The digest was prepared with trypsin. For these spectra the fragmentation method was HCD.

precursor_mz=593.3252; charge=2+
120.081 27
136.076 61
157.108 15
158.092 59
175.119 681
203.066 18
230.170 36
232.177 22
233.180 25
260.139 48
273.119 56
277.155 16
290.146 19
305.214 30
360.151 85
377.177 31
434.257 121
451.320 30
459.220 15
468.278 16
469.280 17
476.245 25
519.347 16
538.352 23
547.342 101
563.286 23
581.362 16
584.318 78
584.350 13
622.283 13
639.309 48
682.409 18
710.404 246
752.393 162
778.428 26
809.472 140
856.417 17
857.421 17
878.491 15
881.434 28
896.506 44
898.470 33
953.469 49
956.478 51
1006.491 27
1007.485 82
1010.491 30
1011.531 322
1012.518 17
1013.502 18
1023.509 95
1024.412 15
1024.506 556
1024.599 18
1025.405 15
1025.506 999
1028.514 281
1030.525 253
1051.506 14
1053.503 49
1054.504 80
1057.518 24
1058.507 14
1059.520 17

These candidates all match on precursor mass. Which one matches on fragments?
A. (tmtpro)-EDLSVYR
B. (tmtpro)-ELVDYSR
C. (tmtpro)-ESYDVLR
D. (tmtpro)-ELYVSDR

D, i.e. (tmtpro)-ELYVSDR. b and y ions matched to peaks: 4 for A, 6 for B, 4 for C and 12 for D.

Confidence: 99%
Fragment matches: 175.119 y1 +R | 290.146 y2 +D | 377.177 y3 +S | 476.245 y4 +V | 639.309 y5 +Y | 752.393 y6 +L | 434.257 b1 +(tmtpro)-E | 547.342 b2 +L | 710.404 b3 +Y | 809.472 b4 +V | 896.506 b5 +S | 1011.531 b6 +D | 157.108 y1-H2O | 158.092 y1-NH3 | 273.119 y2-NH3 | 360.151 y3-NH3 | 459.220 y4-NH3 | 622.283 y5-NH3 | 878.491 b5-H2O | 519.347 a2 | 682.409 a3 | 584.318 parent-H2O++ | 203.066 int(SD) | 277.155 int(LY) | 136.076 Y immonium | 305.214 tag ion